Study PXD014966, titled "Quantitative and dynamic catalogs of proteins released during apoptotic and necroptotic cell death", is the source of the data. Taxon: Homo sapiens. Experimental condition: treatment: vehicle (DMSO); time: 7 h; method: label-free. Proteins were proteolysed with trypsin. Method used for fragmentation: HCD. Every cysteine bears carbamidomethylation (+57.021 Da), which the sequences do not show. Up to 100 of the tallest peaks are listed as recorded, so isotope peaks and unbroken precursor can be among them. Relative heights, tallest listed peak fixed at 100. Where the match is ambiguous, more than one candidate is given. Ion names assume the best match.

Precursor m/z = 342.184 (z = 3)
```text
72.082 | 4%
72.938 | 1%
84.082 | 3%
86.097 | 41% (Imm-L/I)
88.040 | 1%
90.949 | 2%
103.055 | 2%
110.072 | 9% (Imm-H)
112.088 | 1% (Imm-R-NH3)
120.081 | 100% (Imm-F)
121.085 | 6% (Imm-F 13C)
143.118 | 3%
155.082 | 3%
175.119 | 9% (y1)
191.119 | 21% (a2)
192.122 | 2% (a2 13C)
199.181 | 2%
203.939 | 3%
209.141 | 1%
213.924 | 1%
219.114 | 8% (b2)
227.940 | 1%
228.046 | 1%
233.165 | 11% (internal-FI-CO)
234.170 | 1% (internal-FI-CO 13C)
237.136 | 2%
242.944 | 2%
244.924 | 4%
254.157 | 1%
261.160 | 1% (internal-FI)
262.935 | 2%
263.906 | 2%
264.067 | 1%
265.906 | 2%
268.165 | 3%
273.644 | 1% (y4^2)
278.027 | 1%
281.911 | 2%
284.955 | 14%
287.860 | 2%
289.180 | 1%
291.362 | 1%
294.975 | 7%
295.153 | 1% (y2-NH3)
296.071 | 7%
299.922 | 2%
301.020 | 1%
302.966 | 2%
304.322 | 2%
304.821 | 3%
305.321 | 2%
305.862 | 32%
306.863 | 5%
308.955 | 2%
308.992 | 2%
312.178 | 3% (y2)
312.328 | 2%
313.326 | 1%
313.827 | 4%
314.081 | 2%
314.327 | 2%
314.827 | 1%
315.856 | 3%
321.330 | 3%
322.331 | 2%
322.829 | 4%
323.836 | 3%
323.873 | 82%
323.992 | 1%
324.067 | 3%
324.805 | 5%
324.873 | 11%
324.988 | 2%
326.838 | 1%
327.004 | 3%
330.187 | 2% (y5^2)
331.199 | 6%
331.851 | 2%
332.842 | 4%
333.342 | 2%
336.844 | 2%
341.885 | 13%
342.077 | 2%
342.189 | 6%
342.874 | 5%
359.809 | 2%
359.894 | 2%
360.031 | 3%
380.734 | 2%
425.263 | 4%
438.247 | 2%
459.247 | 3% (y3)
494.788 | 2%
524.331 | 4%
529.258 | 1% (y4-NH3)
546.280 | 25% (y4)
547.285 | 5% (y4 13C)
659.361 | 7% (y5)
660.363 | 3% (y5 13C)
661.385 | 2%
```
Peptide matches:
1. FAFISFHR | 90%
Monoisotopic mass: 1023.5290 Da
Share of listed intensity explained: 44%
Bonds covered: 6 of 7
From protein: Eukaryotic translation initiation factor 3 subunit G (EIF3G, O75821)
Protein's organism: Homo sapiens
Stretches of unproven order: F1-A2